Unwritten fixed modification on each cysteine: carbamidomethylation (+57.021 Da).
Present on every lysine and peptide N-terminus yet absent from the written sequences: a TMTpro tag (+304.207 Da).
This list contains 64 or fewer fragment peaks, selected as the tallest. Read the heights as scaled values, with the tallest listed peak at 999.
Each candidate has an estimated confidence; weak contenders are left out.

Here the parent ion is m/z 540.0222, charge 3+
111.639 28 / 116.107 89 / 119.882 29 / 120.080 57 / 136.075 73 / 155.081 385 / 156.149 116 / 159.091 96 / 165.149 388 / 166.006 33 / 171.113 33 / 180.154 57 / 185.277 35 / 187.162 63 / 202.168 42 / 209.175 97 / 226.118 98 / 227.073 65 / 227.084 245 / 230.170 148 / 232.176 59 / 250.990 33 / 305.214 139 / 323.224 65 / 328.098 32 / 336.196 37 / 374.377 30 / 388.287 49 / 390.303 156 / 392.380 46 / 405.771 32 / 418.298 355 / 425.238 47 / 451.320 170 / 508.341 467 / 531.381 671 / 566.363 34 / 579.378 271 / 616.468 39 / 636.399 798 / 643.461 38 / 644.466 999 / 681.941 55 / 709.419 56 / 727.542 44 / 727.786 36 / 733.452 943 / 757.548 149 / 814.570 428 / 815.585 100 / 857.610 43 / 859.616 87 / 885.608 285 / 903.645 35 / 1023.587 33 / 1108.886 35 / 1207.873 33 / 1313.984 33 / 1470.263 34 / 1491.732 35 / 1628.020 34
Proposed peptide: LILLGAPGAGK
Reliability: 0.99
Elemental formula: C63[13C]14H134N14[15N]4O18
Calculated monoisotopic mass: 1617.0475 Da
Intensity explained: 70%
Bond coverage: 10 of 10
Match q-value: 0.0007
Measured neutral mass: 1617.045 Da
Residues whose order the peaks leave open: none
Labelled peaks: {"b3": 644.466, "y5": 733.452, "y4": 636.399, "b2": 531.381, "y2": 508.341, "b5": 814.570, "internal PG": 155.081, "b1": 418.298, "b6": 885.608, "y3": 579.378, "y1": 451.320, "a1": 390.303, "b4": 757.548, "whole tag": 305.214, "internal GAP": 226.118, "a6": 857.610, "a3": 616.468, "internal LG": 171.113}

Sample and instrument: Protease used: trypsin. Data acquired on Orbitrap Exploris 480. Where isotope peaks gave a fragment's charge, it was converted to its singly charged m/z.